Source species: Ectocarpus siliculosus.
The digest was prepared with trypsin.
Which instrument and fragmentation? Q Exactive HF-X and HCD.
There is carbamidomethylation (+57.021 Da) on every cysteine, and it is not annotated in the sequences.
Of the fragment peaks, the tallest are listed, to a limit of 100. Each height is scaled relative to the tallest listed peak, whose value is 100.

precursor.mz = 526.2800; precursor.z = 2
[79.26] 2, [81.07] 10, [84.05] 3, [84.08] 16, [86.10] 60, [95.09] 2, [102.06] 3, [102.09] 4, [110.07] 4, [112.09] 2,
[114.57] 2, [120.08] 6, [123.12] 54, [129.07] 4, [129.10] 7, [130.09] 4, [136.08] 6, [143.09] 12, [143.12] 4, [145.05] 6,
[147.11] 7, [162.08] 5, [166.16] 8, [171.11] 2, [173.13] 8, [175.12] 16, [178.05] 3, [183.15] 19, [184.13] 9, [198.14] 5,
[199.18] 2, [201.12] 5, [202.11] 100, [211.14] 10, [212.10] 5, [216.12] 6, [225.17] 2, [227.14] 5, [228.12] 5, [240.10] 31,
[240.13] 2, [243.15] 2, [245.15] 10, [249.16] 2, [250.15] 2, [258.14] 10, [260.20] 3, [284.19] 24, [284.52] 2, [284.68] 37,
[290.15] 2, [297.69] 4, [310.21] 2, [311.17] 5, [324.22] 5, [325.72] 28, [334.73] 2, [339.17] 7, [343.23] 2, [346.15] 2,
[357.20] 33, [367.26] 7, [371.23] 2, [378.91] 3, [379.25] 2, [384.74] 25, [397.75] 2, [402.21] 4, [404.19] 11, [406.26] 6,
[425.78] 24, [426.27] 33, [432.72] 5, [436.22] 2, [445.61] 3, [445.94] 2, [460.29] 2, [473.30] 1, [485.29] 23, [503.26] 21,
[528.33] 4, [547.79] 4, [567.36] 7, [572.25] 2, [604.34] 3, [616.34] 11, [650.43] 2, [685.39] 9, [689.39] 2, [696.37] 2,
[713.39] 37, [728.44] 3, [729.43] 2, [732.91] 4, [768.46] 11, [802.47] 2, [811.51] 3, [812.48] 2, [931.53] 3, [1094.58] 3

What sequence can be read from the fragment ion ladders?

The precursor sits at m/z 526.2800 with charge 2+, so the neutral mass is 1050.545 Da.

y ions read from the C-terminal end; the starting point is water plus a proton (19.018):
y1 175.12: +156.10 = R
y2 290.15: +115.03 = D
y3 404.19: +114.04 = N
y4 503.26: +99.07 = V
y5 616.34: +113.08 = L/I
y6 713.39: +97.05 = P
Last y -> MH+ (whole peptide): 338.16 = a gap, not read here

b fragments, read from the N-terminus, starting with one proton (1.007):
b 240.10: +239.09 = a gap, not read here
b 339.17: +99.07 = V
b 436.22: +97.05 = P

Reading, N- to C-terminus: (239.09 Da)VPLVNDR (unresolved stretches are given as masses). Any L could be I.

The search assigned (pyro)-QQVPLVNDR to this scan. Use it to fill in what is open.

- (pyro)-QQ: calculated 239.091, observed 239.09
Peptide mass: 1050.546 Da (calculated).

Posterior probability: 0.99
Fragment annotation:
  84.05 a(1)
  86.10 imm L/I
  112.09 imm R-NH3
  175.12 y(1)
  212.10 a(2)
  240.10 b(2)
  290.15 y(2)
  310.21 int. VPL
  311.17 a(3)
  339.17 b(3)
  357.20 y(6) 2+
  404.19 y(3)
  436.22 b(4)
  503.26 y(4)
  616.34 y(5)
  696.37 y(6)-NH3
  713.39 y(6)
Further peaks fit a co-eluting peptide: ISGLIYEETRGVLK/3 at m/z 526.63, with y(1) 147.11, b(2) 201.12, b(3) 258.14, y(2) 260.20, b(4) 371.23, y(8) 931.53, y(9) 1094.58